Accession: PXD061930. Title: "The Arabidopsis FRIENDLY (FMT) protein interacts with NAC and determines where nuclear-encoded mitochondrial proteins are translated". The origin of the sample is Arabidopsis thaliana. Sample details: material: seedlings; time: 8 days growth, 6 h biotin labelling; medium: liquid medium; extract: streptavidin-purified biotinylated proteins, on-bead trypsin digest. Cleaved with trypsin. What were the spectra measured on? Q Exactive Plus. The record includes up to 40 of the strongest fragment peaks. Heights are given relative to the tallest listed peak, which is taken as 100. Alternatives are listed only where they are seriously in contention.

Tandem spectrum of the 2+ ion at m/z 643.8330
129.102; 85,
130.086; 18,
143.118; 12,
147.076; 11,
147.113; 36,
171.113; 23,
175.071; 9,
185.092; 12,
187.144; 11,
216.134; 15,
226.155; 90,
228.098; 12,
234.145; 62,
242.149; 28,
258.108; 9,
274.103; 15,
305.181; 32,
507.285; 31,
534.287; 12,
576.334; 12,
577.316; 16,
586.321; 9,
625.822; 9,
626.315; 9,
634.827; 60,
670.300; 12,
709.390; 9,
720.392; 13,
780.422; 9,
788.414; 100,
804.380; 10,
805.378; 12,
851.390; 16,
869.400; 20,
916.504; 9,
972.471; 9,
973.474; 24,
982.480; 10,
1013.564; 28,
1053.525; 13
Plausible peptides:
#1 N(deam)GTPKPDASIASK - high, 99%
Modifications: deamidation on N1; Theoretical neutral mass: 1285.6514 Da; Neutral mass: 1285.651 Da; Order taken from the database: G2-T3, P6-D7, A8-S9
Peak identities:
129.102; 85 "y1-18",
130.086; 18 "y1-17",
143.118; 12 "unassigned",
147.076; 11 "unassigned",
147.113; 36 "y1",
171.113; 23 "unassigned",
175.071; 9 "unassigned",
185.092; 12 "unassigned",
187.144; 11 "unassigned",
216.134; 15 "y2-18",
226.155; 90 "int PK",
228.098; 12 "unassigned",
234.145; 62 "y2",
242.149; 28 "unassigned",
258.108; 9 "unassigned",
274.103; 15 "b3",
305.181; 32 "y3",
507.285; 31 "y10^2",
534.287; 12 "unassigned",
576.334; 12 "y6",
577.316; 16 "y12-18^2",
586.321; 9 "y12^2",
625.822; 9 "unassigned",
626.315; 9 "unassigned",
634.827; 60 "p-18^2",
670.300; 12 "unassigned",
709.390; 9 "unassigned",
720.392; 13 "unassigned",
780.422; 9 "unassigned",
788.414; 100 "y8",
804.380; 10 "unassigned",
805.378; 12 "unassigned",
851.390; 16 "b9-18",
869.400; 20 "b9",
916.504; 9 "y9",
972.471; 9 "unassigned",
973.474; 24 "unassigned",
982.480; 10 "b10",
1013.564; 28 "y10",
1053.525; 13 "b11"